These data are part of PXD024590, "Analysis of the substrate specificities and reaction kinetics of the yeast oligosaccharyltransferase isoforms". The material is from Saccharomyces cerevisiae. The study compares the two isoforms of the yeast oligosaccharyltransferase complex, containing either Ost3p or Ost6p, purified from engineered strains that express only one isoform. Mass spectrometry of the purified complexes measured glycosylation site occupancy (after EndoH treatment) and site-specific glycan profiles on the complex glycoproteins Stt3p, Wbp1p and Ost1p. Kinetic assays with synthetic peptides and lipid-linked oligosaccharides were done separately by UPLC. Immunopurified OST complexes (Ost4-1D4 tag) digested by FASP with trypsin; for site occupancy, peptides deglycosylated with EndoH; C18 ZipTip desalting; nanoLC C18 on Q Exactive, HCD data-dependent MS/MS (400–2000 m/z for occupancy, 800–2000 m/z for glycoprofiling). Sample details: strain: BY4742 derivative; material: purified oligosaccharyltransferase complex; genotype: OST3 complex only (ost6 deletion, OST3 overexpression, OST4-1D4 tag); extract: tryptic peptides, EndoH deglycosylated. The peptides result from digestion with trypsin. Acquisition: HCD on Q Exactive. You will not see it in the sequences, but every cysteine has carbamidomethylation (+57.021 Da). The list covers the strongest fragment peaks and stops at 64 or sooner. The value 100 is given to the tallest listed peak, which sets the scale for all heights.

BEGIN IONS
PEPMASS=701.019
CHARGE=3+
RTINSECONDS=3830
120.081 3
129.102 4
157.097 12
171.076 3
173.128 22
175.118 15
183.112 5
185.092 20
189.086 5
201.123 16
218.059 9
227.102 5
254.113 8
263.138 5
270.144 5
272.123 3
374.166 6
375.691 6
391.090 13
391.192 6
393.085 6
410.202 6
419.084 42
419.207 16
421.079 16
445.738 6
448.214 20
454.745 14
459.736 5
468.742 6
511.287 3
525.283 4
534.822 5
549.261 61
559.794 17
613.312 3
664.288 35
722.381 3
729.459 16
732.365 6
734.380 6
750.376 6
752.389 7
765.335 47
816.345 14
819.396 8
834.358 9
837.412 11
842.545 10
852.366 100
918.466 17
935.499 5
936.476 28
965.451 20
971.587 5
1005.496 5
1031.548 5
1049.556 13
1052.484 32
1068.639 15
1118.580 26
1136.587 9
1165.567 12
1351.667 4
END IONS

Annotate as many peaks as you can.
157.097 = a2 | 171.076 = int ST-H2O | 173.128 = int SI-CO | 175.118 = y1 | 183.112 = int SI-H2O | 185.092 = b2 | 189.086 = int ST | 201.123 = int SI | 254.113 = b3-H2O | 272.123 = b3 | 374.166 = y3-NH3 | 375.691 = b7++ | 391.192 = y3 | 410.202 = b8-H2O++ | 419.207 = b8++ | 448.214 = y4 | 459.736 = b9-H2O++ | 468.742 = b9++ | 525.283 = b10++ | 549.261 = y5 | 559.794 = b11-H2O++ | 613.312 = b6 | 664.288 = y6 | 722.381 = a7 | 732.365 = b7-H2O | 750.376 = b7 | 765.335 = y7 | 819.396 = b8-H2O | 834.358 = y8-H2O | 837.412 = b8 | 852.366 = y8 | 918.466 = b9-H2O | 936.476 = b9 | 965.451 = y9 | 1031.548 = b10-H2O | 1049.556 = b10 | 1052.484 = y10 | 1118.580 = b11-H2O | 1136.587 = b11 | 1165.567 = y11 | 1351.667 = y13

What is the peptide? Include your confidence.
SPSILDHSVISISTDTGSER [firm, 99%]

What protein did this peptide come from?
Dolichyl-diphosphooligosaccharide--protein glycosyltransferase subunit 3 (OST3, P48439), residues 142 to 161.